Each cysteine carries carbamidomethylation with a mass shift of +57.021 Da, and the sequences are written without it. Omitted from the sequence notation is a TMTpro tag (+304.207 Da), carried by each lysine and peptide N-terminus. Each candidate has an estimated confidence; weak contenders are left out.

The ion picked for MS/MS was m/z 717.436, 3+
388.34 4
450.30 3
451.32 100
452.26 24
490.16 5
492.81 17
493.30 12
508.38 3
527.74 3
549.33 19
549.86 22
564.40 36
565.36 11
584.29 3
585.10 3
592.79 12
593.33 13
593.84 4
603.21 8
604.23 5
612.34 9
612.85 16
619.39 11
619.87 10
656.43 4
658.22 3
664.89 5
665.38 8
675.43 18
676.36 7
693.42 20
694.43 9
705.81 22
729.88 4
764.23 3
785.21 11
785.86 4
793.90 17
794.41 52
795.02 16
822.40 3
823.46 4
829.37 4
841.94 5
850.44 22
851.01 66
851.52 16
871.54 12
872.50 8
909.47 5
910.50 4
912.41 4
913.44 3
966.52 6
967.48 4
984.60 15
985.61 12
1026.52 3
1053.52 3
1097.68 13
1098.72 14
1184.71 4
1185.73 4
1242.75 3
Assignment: LGSLPVILSGSEELK (confidence 0.99)
Modifications: only the fixed ones; Chemical formula: C85[13C]14H170N18[15N]4O29; Theoretical neutral mass: 2149.2855 Da; Share of listed intensity explained: 57%; Bond coverage: 10 of 14; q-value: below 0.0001; Measured neutral mass: 2149.286 Da
Identified fragments:
388.34 4 ?
450.30 3 ?
451.32 100 y1+
452.26 24 y1+ iso1
490.16 5 ?
492.81 17 b7++
493.30 12 ?
508.38 3 ?
527.74 3 ?
549.33 19 ?
549.86 22 b8++
564.40 36 y2+
565.36 11 y2+ iso1
584.29 3 ?
585.10 3 ?
592.79 12 ?
593.33 13 b9++
593.84 4 ?
603.21 8 ?
604.23 5 ?
612.34 9 b10-H2O++
612.85 16 ?
619.39 11 ?
619.87 10 ?
656.43 4 ?
658.22 3 ?
664.89 5 ?
665.38 8 b11++
675.43 18 b4+
676.36 7 ?
693.42 20 y3+
694.43 9 y3+ iso1
705.81 22 ?
729.88 4 ?
764.23 3 ?
785.21 11 ?
785.86 4 ?
793.90 17 ?
794.41 52 b13++
795.02 16 ?
822.40 3 y4+
823.46 4 ?
829.37 4 ?
841.94 5 ?
850.44 22 b14++
851.01 66 ?
851.52 16 ?
871.54 12 b6+
872.50 8 b6+ iso1
909.47 5 y5+
910.50 4 y5+ iso1
912.41 4 ?
913.44 3 ?
966.52 6 y6+
967.48 4 y6+ iso1
984.60 15 b7+
985.61 12 b7+ iso1
1026.52 3 ?
1053.52 3 y7+
1097.68 13 b8+
1098.72 14 ?
1184.71 4 b9+
1185.73 4 ?
1242.75 3 ?

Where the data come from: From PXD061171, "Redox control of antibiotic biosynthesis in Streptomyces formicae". Sample source (organism): Streptomyces formicae. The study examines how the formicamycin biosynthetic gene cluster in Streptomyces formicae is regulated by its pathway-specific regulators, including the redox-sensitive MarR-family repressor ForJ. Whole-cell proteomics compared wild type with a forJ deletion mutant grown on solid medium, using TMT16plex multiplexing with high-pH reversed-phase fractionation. Conditions of this sample: material: whole-cell biomass; medium: SFM agar; time: 5 days growth. Enzyme used for proteolysis: trypsin. Mass spectrometer Orbitrap Eclipse, fragmentation CID. Fragment m/z values are accurate only to about 0.5.